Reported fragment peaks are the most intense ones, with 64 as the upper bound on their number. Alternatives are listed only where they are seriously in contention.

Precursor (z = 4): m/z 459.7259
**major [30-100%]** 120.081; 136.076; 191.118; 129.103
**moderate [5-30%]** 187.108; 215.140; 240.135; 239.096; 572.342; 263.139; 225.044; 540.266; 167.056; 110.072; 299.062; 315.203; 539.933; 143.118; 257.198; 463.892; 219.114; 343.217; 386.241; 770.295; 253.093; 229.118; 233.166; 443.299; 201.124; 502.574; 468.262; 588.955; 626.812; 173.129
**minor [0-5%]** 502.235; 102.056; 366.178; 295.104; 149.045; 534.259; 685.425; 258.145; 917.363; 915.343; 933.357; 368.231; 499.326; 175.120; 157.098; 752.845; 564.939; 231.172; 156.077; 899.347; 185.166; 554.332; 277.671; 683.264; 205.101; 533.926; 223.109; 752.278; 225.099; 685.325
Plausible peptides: {"AFLDHSDDSYIEKKPA": "99%"}
PTMs: none
Precursor mass error: +0.4 ppm
Bonds covered: 11 of 15
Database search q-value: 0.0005
Specificity: one end was not made by the enzyme
Residues the ladder does not order: S6-D8, S9-Y10, P15-A16
Labelled peaks:
- 120.081: Imm-F
- 136.076: Imm-Y
- 191.118: a2
- 187.108: y2
- 240.135: int EK-H2O
- 572.342: y5
- 540.266: y14³⁺ 13C
- 110.072: Imm-H
- 315.203: y3
- 539.933: y14³⁺
- 257.198: int KK
- 463.892: y12³⁺
- 219.114: b2
- 343.217: y6²⁺
- 386.241: int EKK
- 253.093: int DH
- 229.118: int LD
- 443.299: y4
- 201.124: int LD-CO
- 502.574: y13³⁺ 13C
- 468.262: y8²⁺
- 588.955: y15³⁺
- 626.812: y11²⁺
- 502.235: y13³⁺
- 102.056: Imm-E
- 366.178: int LDH
- 685.425: y6
- 258.145: int EK
- 368.231: int EKK-H2O
- 499.326: int IEKK
- 752.845: y13²⁺
- 554.332: y5-H2O
- 277.671: y5-H2O²⁺
- 225.099: int HS

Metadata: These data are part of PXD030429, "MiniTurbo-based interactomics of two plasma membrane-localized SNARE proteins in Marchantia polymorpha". Sample: Marchantia polymorpha. Digest: trypsin. Fragmentation by HCD; spectra measured on Q Exactive.